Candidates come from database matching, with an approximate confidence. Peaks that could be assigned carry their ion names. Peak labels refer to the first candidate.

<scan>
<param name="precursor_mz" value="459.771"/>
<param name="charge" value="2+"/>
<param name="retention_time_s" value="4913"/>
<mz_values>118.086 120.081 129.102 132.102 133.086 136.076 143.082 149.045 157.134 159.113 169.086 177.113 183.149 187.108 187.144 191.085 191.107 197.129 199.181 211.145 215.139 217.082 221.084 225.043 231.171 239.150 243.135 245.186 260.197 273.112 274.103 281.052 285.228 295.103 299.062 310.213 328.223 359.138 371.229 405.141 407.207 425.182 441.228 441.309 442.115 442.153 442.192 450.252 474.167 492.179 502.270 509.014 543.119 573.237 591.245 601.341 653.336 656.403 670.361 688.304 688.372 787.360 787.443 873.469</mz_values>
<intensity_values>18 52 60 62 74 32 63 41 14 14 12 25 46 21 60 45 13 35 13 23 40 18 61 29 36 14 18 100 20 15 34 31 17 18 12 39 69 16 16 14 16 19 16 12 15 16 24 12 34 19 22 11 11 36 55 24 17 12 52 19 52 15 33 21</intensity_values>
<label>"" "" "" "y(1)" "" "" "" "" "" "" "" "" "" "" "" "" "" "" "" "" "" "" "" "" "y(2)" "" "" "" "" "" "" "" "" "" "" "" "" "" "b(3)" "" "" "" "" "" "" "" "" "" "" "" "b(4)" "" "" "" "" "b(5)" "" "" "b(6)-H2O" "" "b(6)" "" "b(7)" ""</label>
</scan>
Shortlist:
1. KELMVSVL 99%
Modified residues: none
Explained intensity: 16%
Bonds covered: 5 of 7
Source protein: Dystonin (DST, Q03001)
Taxon: Homo sapiens
Order not shown by the fragments: K1-L3

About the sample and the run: Species sampled: Homo sapiens. Conditions of this sample: material: primary tumor tissue (colon); clinical group: colorectal adenocarcinoma; extract: HLA class I peptides (W6/32 immunoprecipitation). Prep note: protease digestion skipped. Which instrument? Orbitrap Ascend.